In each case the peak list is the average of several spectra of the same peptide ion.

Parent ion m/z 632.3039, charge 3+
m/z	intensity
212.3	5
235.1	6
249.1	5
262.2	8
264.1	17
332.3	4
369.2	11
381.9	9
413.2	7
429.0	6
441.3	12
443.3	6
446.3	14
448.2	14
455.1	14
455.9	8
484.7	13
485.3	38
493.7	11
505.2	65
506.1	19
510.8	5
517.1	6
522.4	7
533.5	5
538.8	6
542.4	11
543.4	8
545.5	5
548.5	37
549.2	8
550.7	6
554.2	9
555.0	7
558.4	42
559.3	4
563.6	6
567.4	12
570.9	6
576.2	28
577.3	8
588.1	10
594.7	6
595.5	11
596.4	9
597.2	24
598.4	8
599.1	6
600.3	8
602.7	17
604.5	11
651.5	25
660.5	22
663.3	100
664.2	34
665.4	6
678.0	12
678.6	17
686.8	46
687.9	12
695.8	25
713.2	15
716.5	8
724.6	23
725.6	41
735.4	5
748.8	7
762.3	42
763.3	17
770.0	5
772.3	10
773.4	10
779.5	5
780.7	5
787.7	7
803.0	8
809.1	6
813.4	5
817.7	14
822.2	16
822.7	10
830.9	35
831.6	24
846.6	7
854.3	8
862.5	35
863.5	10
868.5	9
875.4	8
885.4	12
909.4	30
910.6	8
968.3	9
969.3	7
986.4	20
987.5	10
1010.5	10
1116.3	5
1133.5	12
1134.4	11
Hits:
#1 FSPNPDNLTFVSAGWDK (high, 99%)
Chemical formula: C87H123N21O27 | Monoisotopic mass: 1893.8897 Da | Bond coverage: 11 of 16 | Order not fixed by the main ion series: F1-S2, P3-N4, P5-N7, D16-K17
Peak identities: {"235.1": "b(2)", "262.2": "y(2)", "443.3": "b(8)^2+", "446.3": "b(4) or y(8)-H2O^2+", "448.2": "y(3)", "455.1": "y(8)^2+", "484.7": "b(9)-H2O^2+", "493.7": "b(9)^2+", "505.2": "y(4)", "506.1": "y(4) 13C", "558.4": "b(10)-H2O^2+", "567.4": "b(10)^2+", "576.2": "y(5)", "577.3": "y(5) 13C", "651.5": "b(12)-H2O^2+", "660.5": "b(12)^2+", "663.3": "y(6)", "664.2": "y(6) 13C", "686.8": "b(13)-H2O^2+", "695.8": "b(13)^2+", "724.6": "b(14)^2+", "725.6": "y(13)^2+", "762.3": "y(7)", "763.3": "y(7) 13C", "772.3": "b(7)", "830.9": "y(15)^2+", "885.4": "b(8)", "909.4": "y(8)", "910.6": "y(8) 13C", "986.4": "b(9)", "987.5": "b(9) 13C", "1010.5": "y(9)", "1133.5": "b(10)"}

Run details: Taxonomy: Schizosaccharomyces pombe. The method of fragmentation was CID. Fragment masses are of low resolution, good to about 0.5 m/z.